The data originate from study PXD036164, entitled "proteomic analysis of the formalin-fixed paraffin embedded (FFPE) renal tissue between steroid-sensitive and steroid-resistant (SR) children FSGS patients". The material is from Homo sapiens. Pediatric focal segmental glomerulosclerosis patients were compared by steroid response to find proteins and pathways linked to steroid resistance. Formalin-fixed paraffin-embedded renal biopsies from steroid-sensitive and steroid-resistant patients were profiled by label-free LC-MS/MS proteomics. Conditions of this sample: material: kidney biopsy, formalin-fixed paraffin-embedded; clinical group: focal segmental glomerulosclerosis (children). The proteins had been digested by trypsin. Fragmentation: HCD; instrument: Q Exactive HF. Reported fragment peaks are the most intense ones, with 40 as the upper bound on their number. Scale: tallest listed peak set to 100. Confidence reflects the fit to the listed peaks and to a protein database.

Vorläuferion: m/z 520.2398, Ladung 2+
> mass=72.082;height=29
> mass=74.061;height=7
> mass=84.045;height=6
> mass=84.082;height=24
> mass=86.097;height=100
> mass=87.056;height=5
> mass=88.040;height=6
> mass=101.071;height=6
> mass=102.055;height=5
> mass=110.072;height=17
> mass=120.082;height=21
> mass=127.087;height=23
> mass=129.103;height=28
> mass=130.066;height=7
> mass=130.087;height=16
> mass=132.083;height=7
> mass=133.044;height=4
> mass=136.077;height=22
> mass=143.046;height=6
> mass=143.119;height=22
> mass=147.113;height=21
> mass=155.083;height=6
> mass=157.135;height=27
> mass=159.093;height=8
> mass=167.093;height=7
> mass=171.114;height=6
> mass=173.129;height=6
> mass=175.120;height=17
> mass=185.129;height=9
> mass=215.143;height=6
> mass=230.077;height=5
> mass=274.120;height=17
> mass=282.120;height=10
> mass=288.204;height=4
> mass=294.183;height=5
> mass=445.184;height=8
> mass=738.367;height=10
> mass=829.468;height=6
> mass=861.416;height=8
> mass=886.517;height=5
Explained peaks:
immonium K-NH3	84.082
a1+	88.040
immonium H	110.072
immonium F	120.082
y1-H2O+	129.103
y1-NH3+	130.087
immonium Y	136.077
y1+	147.113
immonium W	159.093
a2+	274.120
y2+	294.183
int(SH(cam)Y)	445.184
y5+	738.367
Suggested sequence: DWSH(cam)YFK
Assignment confidence: possible
Runners-up: (cam)-DWSHYFK - unlikely
The peaks do not settle the modification site.